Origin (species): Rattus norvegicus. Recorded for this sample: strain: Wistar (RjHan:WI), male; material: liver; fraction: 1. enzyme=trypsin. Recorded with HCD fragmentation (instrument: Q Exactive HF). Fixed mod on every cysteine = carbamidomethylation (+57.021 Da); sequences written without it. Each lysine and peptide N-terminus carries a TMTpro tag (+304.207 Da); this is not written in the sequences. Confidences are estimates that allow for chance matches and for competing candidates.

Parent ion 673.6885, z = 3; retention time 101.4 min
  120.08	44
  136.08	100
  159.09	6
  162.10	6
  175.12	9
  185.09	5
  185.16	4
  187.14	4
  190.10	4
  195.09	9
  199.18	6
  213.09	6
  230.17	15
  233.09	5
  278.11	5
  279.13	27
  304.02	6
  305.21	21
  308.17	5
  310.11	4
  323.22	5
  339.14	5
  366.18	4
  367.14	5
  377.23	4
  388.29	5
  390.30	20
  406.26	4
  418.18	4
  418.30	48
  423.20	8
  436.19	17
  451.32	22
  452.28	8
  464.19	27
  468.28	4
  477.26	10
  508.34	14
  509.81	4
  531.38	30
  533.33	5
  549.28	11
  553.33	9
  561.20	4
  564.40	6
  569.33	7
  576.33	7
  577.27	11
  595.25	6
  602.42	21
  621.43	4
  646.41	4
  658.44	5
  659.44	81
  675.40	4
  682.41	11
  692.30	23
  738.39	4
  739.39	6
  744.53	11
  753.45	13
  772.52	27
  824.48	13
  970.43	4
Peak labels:
* 279.13 = y2
* 970.43 = y9
* 418.30 = b1
* 531.38 = b2
* 602.42 = b3
* 659.44 = b4
* 772.52 = b5
* 390.30 = a1
* 744.53 = a5
* 185.09 = int(DP-CO)
* 195.09 = int(GH)
* 213.09 = int(DP)
* 278.11 = int(YN)
* 308.17 = int(GHI)
* 310.11 = int(DGH)
* 366.18 = int(HID)
* 367.14 = int(GDGH)
* 423.20 = int(DGHI)
* 464.19 = int(PGDGH)
* 577.27 = int(PGDGHI)
* 136.08 = imm. Y
* 305.21 = whole tag
Best candidate: ILAGLYNPGDGHIDPY
Estimated probability: 0.70
Neutral mass: 2018.044 Da